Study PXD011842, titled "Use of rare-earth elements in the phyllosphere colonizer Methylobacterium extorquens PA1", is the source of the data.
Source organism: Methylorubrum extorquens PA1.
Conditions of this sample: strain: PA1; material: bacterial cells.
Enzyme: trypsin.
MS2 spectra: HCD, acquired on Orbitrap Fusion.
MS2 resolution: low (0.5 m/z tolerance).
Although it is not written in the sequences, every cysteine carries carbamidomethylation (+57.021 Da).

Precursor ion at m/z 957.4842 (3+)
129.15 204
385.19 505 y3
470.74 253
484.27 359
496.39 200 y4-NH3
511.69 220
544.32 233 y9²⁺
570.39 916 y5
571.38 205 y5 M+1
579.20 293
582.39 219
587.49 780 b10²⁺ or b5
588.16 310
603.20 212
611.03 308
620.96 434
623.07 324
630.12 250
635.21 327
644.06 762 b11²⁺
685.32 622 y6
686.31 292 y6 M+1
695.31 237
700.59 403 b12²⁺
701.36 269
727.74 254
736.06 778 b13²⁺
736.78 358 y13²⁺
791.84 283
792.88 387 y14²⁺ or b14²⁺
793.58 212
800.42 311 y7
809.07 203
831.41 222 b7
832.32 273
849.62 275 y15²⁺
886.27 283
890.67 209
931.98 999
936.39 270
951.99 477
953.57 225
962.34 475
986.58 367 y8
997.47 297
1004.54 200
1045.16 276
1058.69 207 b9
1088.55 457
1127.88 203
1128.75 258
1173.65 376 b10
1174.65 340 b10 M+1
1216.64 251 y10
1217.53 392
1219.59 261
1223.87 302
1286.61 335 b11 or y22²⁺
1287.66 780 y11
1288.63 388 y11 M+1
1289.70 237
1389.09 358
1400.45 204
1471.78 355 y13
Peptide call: IADRMEDNLDLIALAETWDN(deam)GKPIR - very high
Monoisotopic mass: 2869.4280 Da; Precursor mass error: +1.0 ppm; Explained intensity: 47%; Bonds covered: 14 of 24; Taxon: Methylorubrum extorquens; Order taken from the database: I1-D7, N8-L9, G21-K22, P23-R25